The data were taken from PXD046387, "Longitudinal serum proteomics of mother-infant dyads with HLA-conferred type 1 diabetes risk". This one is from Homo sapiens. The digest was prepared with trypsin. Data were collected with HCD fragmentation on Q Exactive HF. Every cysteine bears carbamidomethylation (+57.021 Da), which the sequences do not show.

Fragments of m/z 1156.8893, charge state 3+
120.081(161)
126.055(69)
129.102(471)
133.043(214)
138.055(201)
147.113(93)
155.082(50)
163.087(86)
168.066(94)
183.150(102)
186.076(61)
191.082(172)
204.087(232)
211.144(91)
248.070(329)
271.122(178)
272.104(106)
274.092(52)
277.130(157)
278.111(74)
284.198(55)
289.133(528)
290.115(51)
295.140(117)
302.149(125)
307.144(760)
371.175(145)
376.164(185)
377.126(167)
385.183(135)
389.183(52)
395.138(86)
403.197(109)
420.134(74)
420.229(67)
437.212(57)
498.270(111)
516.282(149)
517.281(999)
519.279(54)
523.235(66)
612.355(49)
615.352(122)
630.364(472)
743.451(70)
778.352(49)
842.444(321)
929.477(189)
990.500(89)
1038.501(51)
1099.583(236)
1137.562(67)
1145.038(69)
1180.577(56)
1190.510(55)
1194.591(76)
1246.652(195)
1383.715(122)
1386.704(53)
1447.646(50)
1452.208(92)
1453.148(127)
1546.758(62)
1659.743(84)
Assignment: [Carbamyl]-FSCKPGFTIVGPNSVQCYHFGLSPDLPICK
How sure: uncertain, 55%
Competing matches: FSCK[Carbamyl]PGFTIVGPNSVQCYHFGLSPDLPICK - outside chance, 5%
Fragment matches (first sequence): [(120.081, "imm(F)"), (129.102, "y1-H2O"), (133.043, "imm(C(cam))"), (147.113, "y1"), (155.082, "int. PG"), (163.087, "a1"), (183.150, "int. LP-CO"), (191.082, "b1"), (211.144, "int. LP"), (248.070, "int. SC"), (278.111, "b2"), (289.133, "y2-H2O"), (290.115, "y2-NH3"), (302.149, "int. PGF"), (307.144, "y2"), (371.175, "int. PIC"), (376.164, "int. SCK"), (403.197, "y3-NH3"), (420.134, "b3-H2O"), (420.229, "y3"), (516.282, "int. PGFTI"), (517.281, "y4"), (615.352, "int. PGFTIV"), (630.364, "y5"), (842.444, "y7"), (929.477, "y8"), (1099.583, "y10"), (1145.038, "y20(2+)"), (1180.577, "b10"), (1246.652, "y11"), (1383.715, "y12"), (1452.208, "y26(2+)")]